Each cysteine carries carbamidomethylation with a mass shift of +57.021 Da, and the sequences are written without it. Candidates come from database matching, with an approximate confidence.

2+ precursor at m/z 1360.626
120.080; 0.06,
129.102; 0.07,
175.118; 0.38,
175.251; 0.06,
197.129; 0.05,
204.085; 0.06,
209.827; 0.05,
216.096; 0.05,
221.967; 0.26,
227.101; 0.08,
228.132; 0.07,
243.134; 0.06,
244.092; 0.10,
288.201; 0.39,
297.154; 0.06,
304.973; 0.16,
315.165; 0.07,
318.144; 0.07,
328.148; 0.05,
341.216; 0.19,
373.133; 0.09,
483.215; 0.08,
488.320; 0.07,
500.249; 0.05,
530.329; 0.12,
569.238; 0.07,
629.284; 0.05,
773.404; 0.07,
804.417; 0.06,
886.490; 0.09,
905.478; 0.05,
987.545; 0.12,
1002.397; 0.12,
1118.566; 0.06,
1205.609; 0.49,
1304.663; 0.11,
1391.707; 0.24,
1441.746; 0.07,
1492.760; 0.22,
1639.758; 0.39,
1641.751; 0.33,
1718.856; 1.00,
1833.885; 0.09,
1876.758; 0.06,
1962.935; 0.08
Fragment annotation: 175.12 y1, 288.20 y2, 530.33 y4, 773.40 y6, 886.49 y7, 987.55 y8, 1118.57 y9, 1205.61 y10, 1304.66 y11, 1391.71 y12, 1492.76 y13, 1718.86 y15, 1833.89 y16, 1962.94 y17, 228.13 b2, 315.17 b3, 500.25 b5, 629.28 b6, 1002.40 b9, 297.15 b3-18, 483.22 b5-17, 216.10 int NE-28, 227.10 int PE, 243.13 int EI, 244.09 int NE, 318.14 int VSM, 328.15 int PET, 373.13 int NEE
Match: LNSANEEEDPETSVSMTLQDEILR, high
Mods: none | Chemical formula: C111H182N30O47S | Calculated mass: 2719.2494 Da | Matched intensity: 68% | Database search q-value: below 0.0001 | From protein: WD repeat-containing protein 3 (Wdr3, Q8BHB4) | Location: 331-354 | Neutral mass: 2719.237 Da | Order not shown by the fragments: L1-N2, A4-N5, P10-E11, Q19-D20, E21-I22

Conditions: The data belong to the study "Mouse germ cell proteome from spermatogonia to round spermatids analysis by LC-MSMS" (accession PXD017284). Taxonomy: Mus musculus. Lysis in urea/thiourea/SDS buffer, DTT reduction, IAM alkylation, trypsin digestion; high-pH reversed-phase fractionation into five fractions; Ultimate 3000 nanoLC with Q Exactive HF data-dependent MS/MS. Sample conditions: material: male germ cells; fraction: fraction 1. Proteins were proteolysed with trypsin. Run on Q Exactive HF, fragmented with HCD.